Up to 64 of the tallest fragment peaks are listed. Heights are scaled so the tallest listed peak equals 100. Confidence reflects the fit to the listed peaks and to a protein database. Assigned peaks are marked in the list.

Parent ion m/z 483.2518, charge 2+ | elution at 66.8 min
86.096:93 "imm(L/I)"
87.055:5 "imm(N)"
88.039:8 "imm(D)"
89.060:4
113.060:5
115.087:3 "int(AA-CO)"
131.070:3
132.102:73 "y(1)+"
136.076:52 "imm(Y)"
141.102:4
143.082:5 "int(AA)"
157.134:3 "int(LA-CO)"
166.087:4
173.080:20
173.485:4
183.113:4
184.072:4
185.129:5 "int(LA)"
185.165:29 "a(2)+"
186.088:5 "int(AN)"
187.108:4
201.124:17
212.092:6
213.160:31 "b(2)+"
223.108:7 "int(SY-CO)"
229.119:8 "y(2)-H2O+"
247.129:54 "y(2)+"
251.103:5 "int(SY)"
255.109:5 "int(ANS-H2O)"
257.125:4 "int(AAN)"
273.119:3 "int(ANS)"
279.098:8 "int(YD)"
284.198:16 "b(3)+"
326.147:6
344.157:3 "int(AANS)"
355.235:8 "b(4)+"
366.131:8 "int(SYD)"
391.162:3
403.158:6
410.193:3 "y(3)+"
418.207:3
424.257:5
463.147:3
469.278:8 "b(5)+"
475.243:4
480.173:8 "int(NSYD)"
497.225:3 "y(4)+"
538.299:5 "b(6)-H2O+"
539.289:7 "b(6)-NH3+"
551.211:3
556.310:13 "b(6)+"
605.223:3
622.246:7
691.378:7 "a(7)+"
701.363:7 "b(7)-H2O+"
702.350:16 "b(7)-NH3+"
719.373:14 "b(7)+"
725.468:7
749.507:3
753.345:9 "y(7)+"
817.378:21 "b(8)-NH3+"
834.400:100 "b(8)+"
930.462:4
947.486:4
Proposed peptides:
- VLAANSYDL (prob. 0.99)
Precursor mass error: +2.6 ppm | Intensity explained: 83% | Bond coverage: 7 of 8 | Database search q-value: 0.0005 | Organism: Homo sapiens | Precursor neutral mass: 964.489 Da

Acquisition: Derived from Homo sapiens. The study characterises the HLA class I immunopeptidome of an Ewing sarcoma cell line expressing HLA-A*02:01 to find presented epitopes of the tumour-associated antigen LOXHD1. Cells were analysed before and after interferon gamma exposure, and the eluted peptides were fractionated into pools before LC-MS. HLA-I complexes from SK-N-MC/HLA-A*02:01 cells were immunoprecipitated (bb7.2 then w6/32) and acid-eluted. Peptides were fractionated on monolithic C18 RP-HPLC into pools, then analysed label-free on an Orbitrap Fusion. Experimental condition: run type: fraction series; strain: SK-N-MC expressing HLA-A*02:01; material: cells; health: Ewing sarcoma; treatment: untreated; extract: HLA class I peptides (bb7.2 immunoprecipitation); fraction: 8. The spectra come from peptides that were not subjected to protease digestion. The instrument used was Orbitrap Fusion.